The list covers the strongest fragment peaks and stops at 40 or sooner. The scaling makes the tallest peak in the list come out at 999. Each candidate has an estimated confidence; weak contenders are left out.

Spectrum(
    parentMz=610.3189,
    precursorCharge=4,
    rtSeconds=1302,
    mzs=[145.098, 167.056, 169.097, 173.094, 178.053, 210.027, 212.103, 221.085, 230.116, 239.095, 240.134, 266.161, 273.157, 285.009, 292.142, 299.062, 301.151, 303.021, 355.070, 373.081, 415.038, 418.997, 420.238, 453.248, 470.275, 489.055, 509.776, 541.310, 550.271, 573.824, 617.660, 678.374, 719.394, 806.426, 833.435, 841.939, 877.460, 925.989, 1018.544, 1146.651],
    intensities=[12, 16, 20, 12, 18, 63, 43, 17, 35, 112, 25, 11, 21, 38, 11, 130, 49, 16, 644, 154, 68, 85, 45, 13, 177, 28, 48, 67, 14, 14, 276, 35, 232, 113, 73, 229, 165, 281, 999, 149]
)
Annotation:
mz,ion
470.275,y4
541.310,y5 +A
678.374,y6 +H
1018.544,y10
509.776,y10++
1146.651,y11 +K
573.824,y11++
719.394,y14++ +PGH
806.426,y16++ +SS
841.939,y17++ +A
877.460,y18++ +A
925.989,y19++ +P
617.660,y19+++
173.094,b2 +AT
230.116,b3 +G
301.151,b4 +A
453.248,y4-NH3
833.435,y8-NH3
212.103,b3-H2O
145.098,a2
273.157,a4
169.097,internal PA
240.134,internal PAA
266.161,internal HK
292.142,internal PGH
420.238,internal PGHK
Top candidate: ATGAVSTPAASSPGHKPAATHAPPTR - confident
Elemental formula: C104H168N34O34; Theoretical neutral mass: 2437.2462 Da; Mass error: +0.1 ppm; Matched intensity: 69%; Bond coverage: 13 of 25; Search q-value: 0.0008; Termini: one end was not made by the enzyme; Residues the ladder does not order: A1-T2, V5-T7, P13-H15, P17-T20, P23-R26

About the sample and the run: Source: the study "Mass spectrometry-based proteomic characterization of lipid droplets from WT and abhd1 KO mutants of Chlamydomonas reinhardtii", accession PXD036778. Sample species: Chlamydomonas reinhardtii. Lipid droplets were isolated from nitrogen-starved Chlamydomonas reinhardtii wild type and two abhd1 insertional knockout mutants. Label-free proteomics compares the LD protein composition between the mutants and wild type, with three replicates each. The sample: material: isolated lipid droplets; treatment: nitrogen starvation; genotype: wild type. The proteins had been digested by trypsin. The experiment used Q Exactive HF as its mass spectrometer.